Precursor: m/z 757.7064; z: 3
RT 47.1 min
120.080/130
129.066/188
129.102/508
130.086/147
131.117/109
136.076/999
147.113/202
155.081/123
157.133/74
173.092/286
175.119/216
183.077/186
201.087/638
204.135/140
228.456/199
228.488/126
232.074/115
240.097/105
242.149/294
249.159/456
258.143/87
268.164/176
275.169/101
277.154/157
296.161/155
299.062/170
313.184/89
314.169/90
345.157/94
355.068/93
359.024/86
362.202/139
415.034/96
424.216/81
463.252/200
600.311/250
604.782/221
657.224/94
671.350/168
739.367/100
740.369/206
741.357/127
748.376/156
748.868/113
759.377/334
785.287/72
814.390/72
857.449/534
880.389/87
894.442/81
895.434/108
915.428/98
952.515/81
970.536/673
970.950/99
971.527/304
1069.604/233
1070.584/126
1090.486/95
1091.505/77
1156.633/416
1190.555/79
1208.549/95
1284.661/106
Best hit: EAIQCVDNNQSVLVSAHTSAGK (near certain)
Calculated mass: 2270.0961 Da
Protein match: Exosome RNA helicase MTR4 (MTREX, P42285)
Residues: 146-167
Residues whose order the peaks leave open: E1-A2, Q4-Q10, V14-S15
Assignments: internal AG = 129.066; y1-H2O+ = 129.102; y1-NH3+ = 130.086; y1+ = 147.113; a2+ = 173.092; b2-H2O+ = 183.077; b2+ = 201.087; y2+ = 204.135; internal QC = 232.074; internal IQ = 242.149; y3-NH3+ = 258.143; y3+ = 275.169; b3-H2O+ = 296.161; b3+ = 314.169; internal IQC = 345.157; y4+ = 362.202; b4-H2O+ = 424.216; y5+ = 463.252; y6+ = 600.311; y7+ = 671.350; y8-H2O+ = 740.369; y8-NH3+ = 741.357; y15-NH3++ = 748.376; y9+ = 857.449; y10-H2O+ = 952.515; y10+ = 970.536; y19-NH3++ = 970.950; y11+ = 1069.604; y12+ = 1156.633

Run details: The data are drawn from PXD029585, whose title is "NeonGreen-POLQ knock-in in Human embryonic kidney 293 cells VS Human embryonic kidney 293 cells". Source species: Homo sapiens. Sample details: strain: HEK-293T; material: nuclear extract; extract: mNeonGreen-Trap immunoprecipitation. The protease used was trypsin. Fragment spectra were generated by HCD and measured on Orbitrap Exploris 480.